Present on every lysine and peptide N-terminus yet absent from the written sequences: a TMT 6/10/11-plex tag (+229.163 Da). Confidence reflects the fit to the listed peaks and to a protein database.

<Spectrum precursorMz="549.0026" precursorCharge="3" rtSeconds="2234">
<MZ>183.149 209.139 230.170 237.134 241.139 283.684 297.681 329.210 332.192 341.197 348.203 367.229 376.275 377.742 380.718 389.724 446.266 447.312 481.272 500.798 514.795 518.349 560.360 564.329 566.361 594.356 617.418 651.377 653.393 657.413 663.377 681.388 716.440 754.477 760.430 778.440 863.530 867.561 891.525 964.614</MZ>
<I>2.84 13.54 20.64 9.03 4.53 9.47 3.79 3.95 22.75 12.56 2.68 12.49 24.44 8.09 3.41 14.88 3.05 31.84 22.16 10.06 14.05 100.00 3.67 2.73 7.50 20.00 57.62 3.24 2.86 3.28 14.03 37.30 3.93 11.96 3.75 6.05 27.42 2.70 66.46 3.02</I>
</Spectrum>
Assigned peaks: 376.275 y1, 447.312 y2, 518.349 y3, 617.418 y4, 754.477 y5, 377.742 y5^2, 867.561 y6, 964.614 y7, 367.229 b1, 481.272 b2, 241.139 b2^2, 594.356 b3, 297.681 b3^2, 681.388 b4, 341.197 b4^2, 778.440 b5, 389.724 b5^2, 891.525 b6, 446.266 b6^2, 514.795 b7^2, 564.329 b8^2, 663.377 b4-H2O, 332.192 b4-H2O^2, 760.430 b5-H2O, 380.718 b5-H2O^2, 566.361 a3, 653.393 a4, 863.530 a6, 209.139 internal-HV-CO, 237.134 internal-HV, 348.203 internal-PLH, 230.170 cleaved tag
Candidate: HNISPLHVAAK
Probability: 99%
Mods: only the fixed ones; Theoretical neutral mass: 1643.9877 Da; Precursor error: -1.1 ppm; Neutral mass: 1643.986 Da; Order taken from the database: none

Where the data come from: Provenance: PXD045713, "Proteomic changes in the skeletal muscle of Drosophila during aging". organism=Drosophila melanogaster. Recorded for this sample: run type: fraction series; strain: w1118; material: thorax (skeletal muscle), male; mixed conditions: age 1 week and 8 weeks; fraction: 1. Digested with trypsin. MS instrument: Orbitrap Fusion | fragmentation: HCD.